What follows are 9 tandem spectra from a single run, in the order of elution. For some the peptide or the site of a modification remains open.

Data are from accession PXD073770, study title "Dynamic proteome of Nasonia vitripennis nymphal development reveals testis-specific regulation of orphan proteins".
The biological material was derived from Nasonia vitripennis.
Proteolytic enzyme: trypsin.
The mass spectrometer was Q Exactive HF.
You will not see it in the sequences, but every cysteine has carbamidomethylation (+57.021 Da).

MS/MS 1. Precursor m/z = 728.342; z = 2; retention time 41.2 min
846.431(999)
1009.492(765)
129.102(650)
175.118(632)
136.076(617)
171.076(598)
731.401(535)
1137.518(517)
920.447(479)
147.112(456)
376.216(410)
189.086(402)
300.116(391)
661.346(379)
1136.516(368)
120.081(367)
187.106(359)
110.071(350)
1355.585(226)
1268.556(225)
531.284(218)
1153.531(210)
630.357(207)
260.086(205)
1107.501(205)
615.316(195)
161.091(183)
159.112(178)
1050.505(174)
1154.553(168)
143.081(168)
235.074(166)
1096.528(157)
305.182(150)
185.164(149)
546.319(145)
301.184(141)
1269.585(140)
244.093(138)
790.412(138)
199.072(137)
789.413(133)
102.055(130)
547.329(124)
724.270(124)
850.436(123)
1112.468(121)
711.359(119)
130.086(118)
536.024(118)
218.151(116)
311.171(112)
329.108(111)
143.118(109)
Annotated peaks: y1 +R 175.118; y4 +ENI 531.284; y5 +V 630.357; y6 +T 731.401; y7 +D 846.431; y8 +Y 1009.492; y9 +S 1096.528; y10 +G 1153.531; y11 +D 1268.556; y12 +S 1355.585; b2 +VS 187.106; b7 724.270; y10-NH3 1136.516; a2 159.112; int SDG 260.086; E immonium 102.055; Y immonium 136.076; y10-NH3 isotope 1137.518
Top candidate: VSDGSYDTVENIR as its M+1 isotope (prob. 99%)

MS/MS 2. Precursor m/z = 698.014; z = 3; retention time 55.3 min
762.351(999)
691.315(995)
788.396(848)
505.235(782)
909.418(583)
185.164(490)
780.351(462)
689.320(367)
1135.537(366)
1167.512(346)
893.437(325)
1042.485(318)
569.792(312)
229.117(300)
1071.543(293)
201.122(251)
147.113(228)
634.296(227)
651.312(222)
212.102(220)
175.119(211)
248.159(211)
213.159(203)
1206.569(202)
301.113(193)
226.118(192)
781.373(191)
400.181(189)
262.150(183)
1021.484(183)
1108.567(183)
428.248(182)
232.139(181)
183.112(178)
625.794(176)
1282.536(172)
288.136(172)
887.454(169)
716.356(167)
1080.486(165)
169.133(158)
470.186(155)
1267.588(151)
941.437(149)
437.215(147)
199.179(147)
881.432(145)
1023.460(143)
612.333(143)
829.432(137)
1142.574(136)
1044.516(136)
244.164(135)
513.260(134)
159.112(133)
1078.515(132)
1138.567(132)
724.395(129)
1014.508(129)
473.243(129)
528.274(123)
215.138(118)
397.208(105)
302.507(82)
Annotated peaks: y1 +K 147.113; y2 +T 248.159; y7 941.437; y8 +T 1042.485; y10 +PQ 1267.588; y10 2+ 634.296; y11 2+ +N 691.315; b2 +IV 213.159; b5 +GDQ 513.260; b6 +V 612.333; y10-NH3 2+ 625.794; a2 185.164; int GDQ 301.113; int VGDQ 400.181; int PNPQ 437.215
Top candidate: IVGDQVPNPQTCYQLETK as its M+2 isotope (prob. 98%)

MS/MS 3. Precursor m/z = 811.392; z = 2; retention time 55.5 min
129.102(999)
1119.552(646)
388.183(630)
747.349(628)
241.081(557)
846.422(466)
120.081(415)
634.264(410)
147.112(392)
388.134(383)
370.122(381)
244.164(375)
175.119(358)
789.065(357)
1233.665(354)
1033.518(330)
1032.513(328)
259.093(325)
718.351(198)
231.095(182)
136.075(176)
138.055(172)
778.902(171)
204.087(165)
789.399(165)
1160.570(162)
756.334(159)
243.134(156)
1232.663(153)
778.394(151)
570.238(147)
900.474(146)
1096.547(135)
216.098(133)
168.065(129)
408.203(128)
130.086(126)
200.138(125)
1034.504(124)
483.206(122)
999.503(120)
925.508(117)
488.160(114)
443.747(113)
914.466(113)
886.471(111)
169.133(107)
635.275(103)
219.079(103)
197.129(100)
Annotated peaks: y1 +K 147.112; y5 634.264; y6 +L 747.349; y7 +V 846.422; y9 +SV 1032.513; y10 +S 1119.552; b2 +EE 259.093; b3 +E 388.134; y1-H2O 129.102; y1-NH3 130.086; b2-H2O 241.081; b3-H2O 370.122; b4-H2O 483.206; b5-H2O 570.238; b7-H2O 756.334; a2 231.095; int EL 243.134; int NEDE 488.160; y9 isotope 1033.518
Top candidate: EEELSSVVLNEDEK as its M+2 isotope (prob. 99%)

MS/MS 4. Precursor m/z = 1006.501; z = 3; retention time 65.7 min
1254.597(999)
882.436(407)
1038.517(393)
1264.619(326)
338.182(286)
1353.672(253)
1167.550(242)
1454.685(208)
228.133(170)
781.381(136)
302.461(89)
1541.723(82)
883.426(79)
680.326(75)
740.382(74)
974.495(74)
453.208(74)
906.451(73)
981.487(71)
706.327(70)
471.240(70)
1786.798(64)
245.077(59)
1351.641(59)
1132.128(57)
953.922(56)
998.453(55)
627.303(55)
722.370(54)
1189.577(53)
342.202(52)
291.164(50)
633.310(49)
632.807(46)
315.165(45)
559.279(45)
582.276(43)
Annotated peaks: y3 +GSK 291.164; y7 706.327; y9 +TV 906.451; y11 +NF 1167.550; y12 +P 1264.619; y12 2+ 632.807; y22 2+ 1189.577; y25 2+ +PNI 1351.641; b2 +LN 228.133; b3 +S 315.165; y12 2+ isotope 633.310
Top candidate: LNSPNILITNHDSSVM[Oxidation]PNFTVTQADGSK as its M+1 isotope (prob. 85%)

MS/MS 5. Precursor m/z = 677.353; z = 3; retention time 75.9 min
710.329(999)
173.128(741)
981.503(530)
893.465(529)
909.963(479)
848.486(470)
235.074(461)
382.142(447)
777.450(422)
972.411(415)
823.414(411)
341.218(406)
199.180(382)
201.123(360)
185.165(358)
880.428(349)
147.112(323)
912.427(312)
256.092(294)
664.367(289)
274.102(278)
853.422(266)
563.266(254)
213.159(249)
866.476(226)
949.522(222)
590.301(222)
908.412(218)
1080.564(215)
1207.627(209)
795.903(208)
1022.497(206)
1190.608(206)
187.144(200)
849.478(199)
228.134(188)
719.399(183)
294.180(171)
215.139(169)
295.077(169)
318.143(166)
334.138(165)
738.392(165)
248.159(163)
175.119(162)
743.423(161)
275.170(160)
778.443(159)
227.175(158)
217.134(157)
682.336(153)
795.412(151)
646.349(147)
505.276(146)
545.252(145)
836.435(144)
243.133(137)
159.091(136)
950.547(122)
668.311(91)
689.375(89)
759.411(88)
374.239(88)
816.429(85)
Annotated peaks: none
Top candidate: no peptide assigned

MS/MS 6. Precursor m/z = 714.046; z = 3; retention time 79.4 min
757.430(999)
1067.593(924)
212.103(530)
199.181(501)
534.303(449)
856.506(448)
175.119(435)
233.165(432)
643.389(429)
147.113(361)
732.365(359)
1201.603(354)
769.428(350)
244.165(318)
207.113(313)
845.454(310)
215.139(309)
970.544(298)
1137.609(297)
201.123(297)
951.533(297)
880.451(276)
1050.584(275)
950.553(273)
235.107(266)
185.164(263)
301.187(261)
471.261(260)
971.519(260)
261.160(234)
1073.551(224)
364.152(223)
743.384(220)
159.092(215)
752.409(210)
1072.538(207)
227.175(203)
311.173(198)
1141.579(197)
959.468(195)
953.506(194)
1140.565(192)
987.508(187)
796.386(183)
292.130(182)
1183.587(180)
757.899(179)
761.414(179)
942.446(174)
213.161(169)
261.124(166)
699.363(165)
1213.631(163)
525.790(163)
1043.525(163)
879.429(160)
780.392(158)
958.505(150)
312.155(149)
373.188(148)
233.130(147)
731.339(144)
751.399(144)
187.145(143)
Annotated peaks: y1 +R 175.119; y6 643.389; y7 +N 757.430; y8 +V 856.506; y9 +N 970.544; y10 +P 1067.593; y10 2+ 534.303; y14 2+ 769.428; b8 796.386; b10 +YL 1072.538; y10-NH3 2+ 525.790; int PNV 311.173; int PPYL 471.261; b10 isotope 1073.551
Top candidate: ATSLDNPPYLPNVNGNLLAR as its M+1 isotope (prob. 90%)

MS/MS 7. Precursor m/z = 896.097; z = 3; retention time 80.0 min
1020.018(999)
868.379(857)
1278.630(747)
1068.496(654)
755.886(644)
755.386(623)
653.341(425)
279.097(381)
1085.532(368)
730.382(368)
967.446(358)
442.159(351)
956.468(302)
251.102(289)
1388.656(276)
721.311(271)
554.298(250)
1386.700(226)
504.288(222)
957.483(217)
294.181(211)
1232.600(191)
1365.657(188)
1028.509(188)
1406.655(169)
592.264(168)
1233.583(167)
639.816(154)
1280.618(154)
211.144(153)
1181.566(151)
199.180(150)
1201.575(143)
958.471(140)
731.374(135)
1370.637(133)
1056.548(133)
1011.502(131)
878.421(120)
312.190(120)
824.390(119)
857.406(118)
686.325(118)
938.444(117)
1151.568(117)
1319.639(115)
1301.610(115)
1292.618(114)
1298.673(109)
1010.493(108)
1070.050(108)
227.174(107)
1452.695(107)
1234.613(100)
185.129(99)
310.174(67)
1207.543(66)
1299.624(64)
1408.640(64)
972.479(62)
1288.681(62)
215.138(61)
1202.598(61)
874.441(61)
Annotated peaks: y5 592.264; y6 +E 721.311; y7 +F 868.379; y8 +V 967.446; y9 +T 1068.496; y10 +I 1181.566; y11 +P 1278.630; y11 2+ 639.816; y12 +S 1365.657; y13 +S 1452.695; b2 +LI 227.174; b9 1028.509; b10 +G 1085.532; b11 +F 1232.600; b12 +S 1319.639; b13 +S 1406.655; b9-H2O 1010.493; b12-H2O 1301.610; b13-H2O 1388.656; a2 199.180; int PIT-H2O 294.181; int PIT 312.190; b9-H2O isotope 1011.502
Top candidate: LITHSM[Oxidation]DTLGFSSPITVFENSTDR as its M+2 isotope (prob. 90%)

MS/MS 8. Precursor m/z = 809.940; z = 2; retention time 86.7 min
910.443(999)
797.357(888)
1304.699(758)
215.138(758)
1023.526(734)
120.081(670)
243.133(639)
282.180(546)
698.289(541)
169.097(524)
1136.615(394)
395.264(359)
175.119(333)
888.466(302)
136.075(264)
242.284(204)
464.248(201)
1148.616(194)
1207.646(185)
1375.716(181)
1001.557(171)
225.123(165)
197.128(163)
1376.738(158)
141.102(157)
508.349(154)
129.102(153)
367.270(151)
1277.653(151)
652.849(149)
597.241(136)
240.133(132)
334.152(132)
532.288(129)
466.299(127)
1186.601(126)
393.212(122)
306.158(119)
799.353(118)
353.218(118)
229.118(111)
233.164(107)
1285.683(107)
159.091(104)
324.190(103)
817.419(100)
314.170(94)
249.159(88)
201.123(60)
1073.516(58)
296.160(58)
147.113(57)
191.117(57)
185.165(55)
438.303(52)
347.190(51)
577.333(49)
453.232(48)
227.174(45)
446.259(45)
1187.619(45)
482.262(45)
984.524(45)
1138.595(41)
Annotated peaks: y1 +R 175.119; y4 +CFD 597.241; y5 +T 698.289; y6 +V 797.357; y7 +I 910.443; y8 +L 1023.526; y9 +L 1136.615; y10 +A 1207.646; y11 +P 1304.699; y11 2+ 652.849; b2 +EI 243.133; b3 +A 314.170; b5 +PA 482.262; b2-H2O 225.123; b3-H2O 296.160; b4-H2O 393.212; b5-H2O 464.248; b6-H2O 577.333; a2 215.138; int AP-CO 141.102; int AP 169.097; int VT 201.123; int LL 227.174; int APA 240.133; int IAP 282.180; int IAPA 353.218; int PALL 395.264; int PALLI 508.349; F immonium 120.081
Top candidate: EIAPALLIVTCFDR as its M+1 isotope (prob. 99%)

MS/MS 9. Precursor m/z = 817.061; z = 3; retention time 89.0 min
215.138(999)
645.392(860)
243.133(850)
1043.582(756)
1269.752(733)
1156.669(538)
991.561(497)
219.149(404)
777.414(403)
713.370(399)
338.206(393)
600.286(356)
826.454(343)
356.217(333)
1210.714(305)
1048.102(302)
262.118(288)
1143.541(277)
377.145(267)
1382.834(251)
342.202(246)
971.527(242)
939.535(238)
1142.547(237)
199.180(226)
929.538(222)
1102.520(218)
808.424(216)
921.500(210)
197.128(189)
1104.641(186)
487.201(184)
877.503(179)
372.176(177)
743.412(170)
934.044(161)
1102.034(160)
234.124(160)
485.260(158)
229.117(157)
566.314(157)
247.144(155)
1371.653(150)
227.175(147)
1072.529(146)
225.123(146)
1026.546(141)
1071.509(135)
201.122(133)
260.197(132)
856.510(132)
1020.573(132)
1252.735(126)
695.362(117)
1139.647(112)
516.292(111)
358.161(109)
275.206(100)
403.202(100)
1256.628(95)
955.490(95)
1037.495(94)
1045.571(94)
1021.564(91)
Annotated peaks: none
Top candidate: unknown